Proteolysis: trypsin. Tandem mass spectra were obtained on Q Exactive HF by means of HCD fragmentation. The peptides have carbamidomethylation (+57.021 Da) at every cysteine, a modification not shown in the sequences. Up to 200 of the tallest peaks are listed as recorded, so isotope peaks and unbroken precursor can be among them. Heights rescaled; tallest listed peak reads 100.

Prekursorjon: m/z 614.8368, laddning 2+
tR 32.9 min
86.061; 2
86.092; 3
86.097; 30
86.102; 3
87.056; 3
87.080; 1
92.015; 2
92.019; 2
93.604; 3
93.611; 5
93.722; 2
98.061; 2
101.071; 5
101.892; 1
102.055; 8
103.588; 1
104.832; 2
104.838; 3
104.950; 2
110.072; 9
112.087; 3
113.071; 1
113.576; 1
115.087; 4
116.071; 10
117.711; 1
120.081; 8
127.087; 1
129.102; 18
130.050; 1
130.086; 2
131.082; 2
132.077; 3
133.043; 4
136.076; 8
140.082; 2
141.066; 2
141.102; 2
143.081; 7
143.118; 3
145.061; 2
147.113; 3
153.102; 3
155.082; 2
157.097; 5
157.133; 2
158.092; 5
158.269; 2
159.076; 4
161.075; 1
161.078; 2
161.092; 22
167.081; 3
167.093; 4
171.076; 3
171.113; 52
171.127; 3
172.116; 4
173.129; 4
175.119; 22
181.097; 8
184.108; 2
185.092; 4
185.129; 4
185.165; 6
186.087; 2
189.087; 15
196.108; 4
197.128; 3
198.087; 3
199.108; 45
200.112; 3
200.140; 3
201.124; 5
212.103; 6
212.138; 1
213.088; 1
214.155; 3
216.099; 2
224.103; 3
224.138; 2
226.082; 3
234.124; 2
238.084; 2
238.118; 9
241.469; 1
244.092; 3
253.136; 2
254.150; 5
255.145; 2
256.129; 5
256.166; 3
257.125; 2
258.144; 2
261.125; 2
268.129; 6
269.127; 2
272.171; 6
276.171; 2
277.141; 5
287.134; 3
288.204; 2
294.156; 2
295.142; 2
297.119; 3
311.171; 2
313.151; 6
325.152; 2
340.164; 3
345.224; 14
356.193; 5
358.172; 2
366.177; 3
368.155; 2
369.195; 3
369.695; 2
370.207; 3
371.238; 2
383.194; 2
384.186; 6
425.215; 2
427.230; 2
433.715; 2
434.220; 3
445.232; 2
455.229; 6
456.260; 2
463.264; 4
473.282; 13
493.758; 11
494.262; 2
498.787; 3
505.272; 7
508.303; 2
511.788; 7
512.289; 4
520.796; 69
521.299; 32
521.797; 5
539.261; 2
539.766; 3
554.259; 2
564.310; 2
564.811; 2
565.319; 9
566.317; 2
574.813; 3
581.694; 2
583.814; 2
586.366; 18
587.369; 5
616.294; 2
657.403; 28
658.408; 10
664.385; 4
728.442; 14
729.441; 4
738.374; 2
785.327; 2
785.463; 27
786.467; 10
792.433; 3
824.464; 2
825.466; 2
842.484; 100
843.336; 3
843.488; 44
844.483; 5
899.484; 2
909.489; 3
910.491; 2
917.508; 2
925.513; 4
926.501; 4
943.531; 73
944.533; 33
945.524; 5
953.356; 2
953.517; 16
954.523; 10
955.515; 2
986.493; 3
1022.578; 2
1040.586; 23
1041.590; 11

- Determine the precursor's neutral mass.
  First m/z − 1.00728, then × 2: 1227.659 Da.

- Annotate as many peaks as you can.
  86.10	imm(L/I)
101.07	imm(Q)
112.09	imm(R-NH3)
115.09	internal-AA-CO
131.08	internal-TG-CO
141.07	internal-TG-H2O
143.08	internal-AA
143.12	internal-GL-CO
157.10	internal-SP-CO
157.13	internal-AL-CO
158.09	y1-NH3
159.08	internal-TG
161.09	a2
167.08	internal-SP-H2O
171.08	b2-H2O
171.11	internal-GL
172.12	internal-GL+i
175.12	y1
181.10	internal-PT-H2O
185.09	internal-SP
185.13	internal-AL
186.09	internal-QG
189.09	b2
198.09	internal-TGG-H2O
199.11	internal-PT
200.11	internal-PT+i
216.10	internal-TGG
238.12	internal-PTG-H2O
256.13	internal-PTG
256.17	internal-AAL
257.13	internal-GGAA
258.14	a3
268.13	b3-H2O
287.13	internal-TGGA
288.20	y2
313.15	internal-PTGG
345.22	y3
370.21	internal-ALQG
384.19	internal-PTGGA
456.26	y4-NH3
463.26	y10-H2O²⁺
473.28	y4
511.79	y11-H2O²⁺
512.29	y11-H2O²⁺+i
520.80	y11²⁺
521.30	y11²⁺+i
521.80	y11²⁺+2i
554.26	b7-H2O
564.31	y12²⁺
564.81	y12²⁺+i
586.37	y5
587.37	y5+i
657.40	y6
658.41	y6+i
728.44	y7
729.44	y7+i
738.37	b9-H2O
785.46	y8
786.47	y8+i
825.47	y9-NH3
842.48	y9
843.49	y9+i
925.51	y10-H2O
926.50	y10-NH3
943.53	y10
944.53	y10+i
1022.58	y11-H2O
1040.59	y11
1041.59	y11+i

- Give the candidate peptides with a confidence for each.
  TSPTGGAALQGLR
Certainty: almost certain
Close rivals: n/a

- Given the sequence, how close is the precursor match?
  The m/z should be 614.8359 in theory, so the error is +1.5 ppm.

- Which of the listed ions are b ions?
  b2.